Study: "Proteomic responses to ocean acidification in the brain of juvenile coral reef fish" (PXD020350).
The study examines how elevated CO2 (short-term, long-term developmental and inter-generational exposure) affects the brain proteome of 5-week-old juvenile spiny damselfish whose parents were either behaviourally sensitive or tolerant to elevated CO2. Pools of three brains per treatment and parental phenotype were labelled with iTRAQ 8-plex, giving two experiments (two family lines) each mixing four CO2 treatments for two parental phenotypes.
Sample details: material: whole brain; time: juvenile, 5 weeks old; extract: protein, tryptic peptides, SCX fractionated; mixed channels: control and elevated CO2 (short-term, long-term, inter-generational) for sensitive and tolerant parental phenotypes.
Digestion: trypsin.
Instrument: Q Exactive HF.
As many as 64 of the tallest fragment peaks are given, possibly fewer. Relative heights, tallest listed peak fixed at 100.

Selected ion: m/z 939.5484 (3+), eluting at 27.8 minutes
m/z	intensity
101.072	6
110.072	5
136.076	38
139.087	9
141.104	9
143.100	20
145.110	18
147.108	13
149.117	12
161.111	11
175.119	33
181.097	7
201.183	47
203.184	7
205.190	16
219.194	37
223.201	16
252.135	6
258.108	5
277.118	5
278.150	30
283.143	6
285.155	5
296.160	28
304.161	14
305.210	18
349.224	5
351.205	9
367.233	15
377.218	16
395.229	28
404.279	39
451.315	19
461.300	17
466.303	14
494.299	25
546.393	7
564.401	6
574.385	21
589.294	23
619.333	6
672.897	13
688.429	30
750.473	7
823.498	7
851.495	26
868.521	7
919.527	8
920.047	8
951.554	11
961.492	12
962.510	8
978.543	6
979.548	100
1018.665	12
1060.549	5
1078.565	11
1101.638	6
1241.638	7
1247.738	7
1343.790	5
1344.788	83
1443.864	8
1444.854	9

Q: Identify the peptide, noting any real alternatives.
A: [iTRAQ8plex]-VGINYQPPTVVPGGDLAK[iTRAQ8plex]VQR
Confidence: 99%
Other candidates: -

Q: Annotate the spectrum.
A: {"979.55": "b6", "1344.79": "y10", "404.28": "b1", "136.08": "imm(Y)", "175.12": "y1", "278.15": "internal-PPT-H2O", "688.43": "b4", "296.16": "internal-PPT", "395.23": "internal-PPTV", "851.50": "b5", "494.30": "internal-PPTVV", "574.39": "b3", "305.21": "whole tag", "461.30": "b2", "672.90": "y10(2+)", "1018.67": "y6", "951.55": "a6", "962.51": "b6-NH3", "1443.86": "y11", "919.53": "y15(2+)", "823.50": "a5", "546.39": "a3", "1247.74": "y9", "101.07": "imm(Q)", "285.16": "internal-GIN"}

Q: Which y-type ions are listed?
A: y1, y6, y9, y10, y11 and y15.